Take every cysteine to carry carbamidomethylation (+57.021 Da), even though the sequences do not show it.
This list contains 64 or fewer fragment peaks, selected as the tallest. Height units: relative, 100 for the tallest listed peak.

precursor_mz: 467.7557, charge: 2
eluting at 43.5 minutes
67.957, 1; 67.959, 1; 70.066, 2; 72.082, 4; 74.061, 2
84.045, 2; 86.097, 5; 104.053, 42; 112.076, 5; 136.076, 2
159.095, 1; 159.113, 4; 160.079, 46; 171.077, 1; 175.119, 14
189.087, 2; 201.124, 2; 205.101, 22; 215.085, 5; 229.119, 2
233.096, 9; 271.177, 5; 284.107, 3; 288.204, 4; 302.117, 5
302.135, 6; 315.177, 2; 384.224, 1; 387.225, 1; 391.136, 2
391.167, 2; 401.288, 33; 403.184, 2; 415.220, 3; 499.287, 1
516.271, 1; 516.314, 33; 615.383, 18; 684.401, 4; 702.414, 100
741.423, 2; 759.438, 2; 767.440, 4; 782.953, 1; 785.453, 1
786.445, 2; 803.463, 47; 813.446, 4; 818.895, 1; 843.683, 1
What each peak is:
imm V 72.082
imm T 74.061
imm L/I 86.097
imm M 104.053
internal TS-H2O 171.077
y1+ 175.119
internal TS 189.087
internal DI-CO 201.124
a2+ 205.101
b2-H2O+ 215.085
internal DI 229.119
b2+ 233.096
y2-NH3+ 271.177
y2+ 288.204
b3-H2O+ 302.117
internal SVD 302.135
y3+ 401.288
internal TSVD 403.184
internal SVDI 415.220
y4-NH3+ 499.287
y4+ 516.314
y5+ 615.383
y6-H2O+ 684.401
y6+ 702.414
y7-H2O+ 785.453
y7+ 803.463
Hits:
* MTSVDILR (confidence 99%)
Modified residues: none
Theoretical neutral mass: 933.4954 Da
Error: +1.6 ppm
Intensity explained: 80%
Bonds covered: 7 of 7
Protein match: L-ascorbate 6-phosphate lactonase (ulaG, A0A0B7GSZ2)

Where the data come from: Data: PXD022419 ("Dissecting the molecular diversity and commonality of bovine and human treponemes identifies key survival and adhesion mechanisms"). Recorded for this sample: organism: Treponema phagedenis; material: cell pellet. The protein sample was treated with trypsin for digestion. The peptides were measured on Q Exactive.